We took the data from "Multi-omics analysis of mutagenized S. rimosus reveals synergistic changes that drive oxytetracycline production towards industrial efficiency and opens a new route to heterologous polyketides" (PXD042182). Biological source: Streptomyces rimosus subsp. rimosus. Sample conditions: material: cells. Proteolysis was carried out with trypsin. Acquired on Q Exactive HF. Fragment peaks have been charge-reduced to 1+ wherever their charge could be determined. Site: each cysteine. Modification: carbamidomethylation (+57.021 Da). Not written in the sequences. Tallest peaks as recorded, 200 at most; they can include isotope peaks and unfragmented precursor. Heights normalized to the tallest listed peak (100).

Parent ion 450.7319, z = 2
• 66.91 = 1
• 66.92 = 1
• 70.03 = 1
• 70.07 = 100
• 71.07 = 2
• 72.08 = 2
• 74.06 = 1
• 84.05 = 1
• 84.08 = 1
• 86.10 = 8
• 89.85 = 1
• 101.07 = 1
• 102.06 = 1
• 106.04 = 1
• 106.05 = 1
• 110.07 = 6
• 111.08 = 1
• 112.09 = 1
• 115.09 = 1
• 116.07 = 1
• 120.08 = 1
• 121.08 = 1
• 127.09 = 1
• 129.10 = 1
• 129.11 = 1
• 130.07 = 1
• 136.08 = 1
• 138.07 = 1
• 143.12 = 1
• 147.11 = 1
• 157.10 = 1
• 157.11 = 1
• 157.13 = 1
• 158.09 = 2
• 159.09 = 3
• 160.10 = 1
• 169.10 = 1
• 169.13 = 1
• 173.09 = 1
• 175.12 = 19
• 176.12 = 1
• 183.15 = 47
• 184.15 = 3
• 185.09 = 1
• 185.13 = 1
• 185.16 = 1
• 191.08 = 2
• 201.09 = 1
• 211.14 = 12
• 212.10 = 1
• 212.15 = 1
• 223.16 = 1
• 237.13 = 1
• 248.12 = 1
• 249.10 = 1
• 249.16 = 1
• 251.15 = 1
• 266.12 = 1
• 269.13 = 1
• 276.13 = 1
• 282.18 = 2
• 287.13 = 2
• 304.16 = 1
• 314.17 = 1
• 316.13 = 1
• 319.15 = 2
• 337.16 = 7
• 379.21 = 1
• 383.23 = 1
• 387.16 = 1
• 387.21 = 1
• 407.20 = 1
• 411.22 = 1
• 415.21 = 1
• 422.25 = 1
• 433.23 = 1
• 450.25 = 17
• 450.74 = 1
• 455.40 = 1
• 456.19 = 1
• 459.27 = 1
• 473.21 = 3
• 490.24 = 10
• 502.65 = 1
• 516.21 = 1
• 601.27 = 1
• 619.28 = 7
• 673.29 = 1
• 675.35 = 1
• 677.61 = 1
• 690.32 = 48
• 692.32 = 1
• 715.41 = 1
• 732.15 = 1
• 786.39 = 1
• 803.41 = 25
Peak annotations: 70.07 is P immonium; 71.07 is P immonium iso1; 84.05 is E-H2O immonium; 86.10 is L/I immonium; 102.06 is E immonium; 112.09 is R-NH3 immonium; 129.11 is R immonium; 157.13 is a2; 159.09 is W immonium; 160.10 is W immonium iso1; 183.15 is LP-CO internal; 184.15 is LP-CO internal iso1; 185.13 is b2; 211.14 is LP internal; 212.15 is LP internal iso1; 282.18 is b3; 287.13 is y2-NH3; 304.16 is y2; 316.13 is EW internal; 383.23 is a4; 411.22 is b4; 415.21 is y6^2; 450.74 is p^2; 473.21 is y3-NH3; 490.24 is y3; 601.27 is y4-H2O; 619.28 is y4
Candidate sequences: {"ALPEWRE": "moderate"}